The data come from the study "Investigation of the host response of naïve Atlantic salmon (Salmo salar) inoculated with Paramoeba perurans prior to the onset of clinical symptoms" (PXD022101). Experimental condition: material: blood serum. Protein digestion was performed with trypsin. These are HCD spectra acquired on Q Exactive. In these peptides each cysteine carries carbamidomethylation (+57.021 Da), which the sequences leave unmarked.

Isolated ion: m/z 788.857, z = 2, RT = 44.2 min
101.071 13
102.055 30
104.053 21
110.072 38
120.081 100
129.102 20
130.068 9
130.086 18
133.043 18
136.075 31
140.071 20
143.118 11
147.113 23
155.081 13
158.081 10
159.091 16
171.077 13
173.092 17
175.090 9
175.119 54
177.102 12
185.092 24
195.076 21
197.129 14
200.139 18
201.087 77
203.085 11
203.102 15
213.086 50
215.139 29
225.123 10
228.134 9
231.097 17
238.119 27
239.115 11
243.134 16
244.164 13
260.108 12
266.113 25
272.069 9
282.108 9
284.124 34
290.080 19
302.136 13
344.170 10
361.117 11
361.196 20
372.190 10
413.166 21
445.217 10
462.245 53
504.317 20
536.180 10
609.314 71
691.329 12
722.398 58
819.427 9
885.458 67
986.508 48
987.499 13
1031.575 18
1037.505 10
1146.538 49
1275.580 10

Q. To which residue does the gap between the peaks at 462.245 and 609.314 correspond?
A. They sit 147.069 apart, and that matches phenylalanine (F) (residue mass 147.068).

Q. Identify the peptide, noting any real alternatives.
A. ETAECTYLFTWR, very high, 99%

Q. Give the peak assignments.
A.
a1 102.055
F immonium 120.081
C(cam) immonium 133.043
Y immonium 136.075
internal TA-H2O 155.081
W immonium 159.091
internal TA 173.092
y1 175.119
internal AE 201.087
a2 203.102
b2-H2O 213.086
b2 231.097
internal EC-H2O 272.069
b3-H2O 284.124
internal EC 290.080
b3 302.136
y2-NH3 344.170
internal AEC 361.117
y2 361.196
b4-H2O 413.166
y3-NH3 445.217
y3 462.245
y4 609.314
y5 722.398
y6 885.458
y7 986.508
y8 1146.538
y9 1275.580